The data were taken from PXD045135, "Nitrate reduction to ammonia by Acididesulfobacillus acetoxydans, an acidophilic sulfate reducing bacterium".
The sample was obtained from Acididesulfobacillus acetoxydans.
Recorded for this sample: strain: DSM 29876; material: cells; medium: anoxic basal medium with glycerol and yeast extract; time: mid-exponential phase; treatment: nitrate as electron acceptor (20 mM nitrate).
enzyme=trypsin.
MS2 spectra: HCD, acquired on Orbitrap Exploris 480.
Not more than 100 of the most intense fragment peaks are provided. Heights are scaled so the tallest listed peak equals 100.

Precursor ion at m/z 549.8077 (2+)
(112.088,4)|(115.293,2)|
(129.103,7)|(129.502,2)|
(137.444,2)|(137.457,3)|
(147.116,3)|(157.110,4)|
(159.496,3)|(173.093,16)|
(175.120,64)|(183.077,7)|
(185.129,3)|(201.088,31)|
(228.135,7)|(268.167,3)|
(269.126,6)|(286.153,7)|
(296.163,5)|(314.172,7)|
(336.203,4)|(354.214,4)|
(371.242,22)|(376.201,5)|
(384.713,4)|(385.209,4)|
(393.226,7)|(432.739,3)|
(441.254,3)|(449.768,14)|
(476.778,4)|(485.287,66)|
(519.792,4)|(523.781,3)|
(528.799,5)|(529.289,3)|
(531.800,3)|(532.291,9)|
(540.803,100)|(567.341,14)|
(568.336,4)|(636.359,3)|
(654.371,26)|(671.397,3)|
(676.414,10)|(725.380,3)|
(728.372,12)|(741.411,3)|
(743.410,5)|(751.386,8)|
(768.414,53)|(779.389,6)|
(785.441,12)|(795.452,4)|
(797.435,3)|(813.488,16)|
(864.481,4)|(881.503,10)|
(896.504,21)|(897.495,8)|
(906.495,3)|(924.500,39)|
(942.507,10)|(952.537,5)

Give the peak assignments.
* 112.088 = immonium R-NH3
* 157.110 = y1-H2O
* 173.093 = a2
* 175.120 = y1
* 183.077 = b2-H2O
* 185.129 = int. AI
* 201.088 = b2
* 228.135 = int. IN
* 296.163 = b3-H2O
* 314.172 = b3
* 336.203 = y6^2
* 354.214 = y3-NH3
* 371.242 = y3
* 384.713 = y7-NH3^2
* 393.226 = y7^2
* 441.254 = y8-NH3^2
* 449.768 = y8^2
* 485.287 = y9^2
* 540.803 = prec-H2O^2
* 567.341 = y5-NH3
* 654.371 = y6-NH3
* 671.397 = y6
* 728.372 = b7
* 768.414 = y7-NH3
* 785.441 = y7
* 881.503 = y8-NH3
* 896.504 = a9
* 924.500 = b9
* 952.537 = y9-NH3

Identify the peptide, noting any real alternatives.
{"EAINSGRPVR": 0.99}

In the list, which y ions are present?
y1, y3, y6, y7, y8 and y9.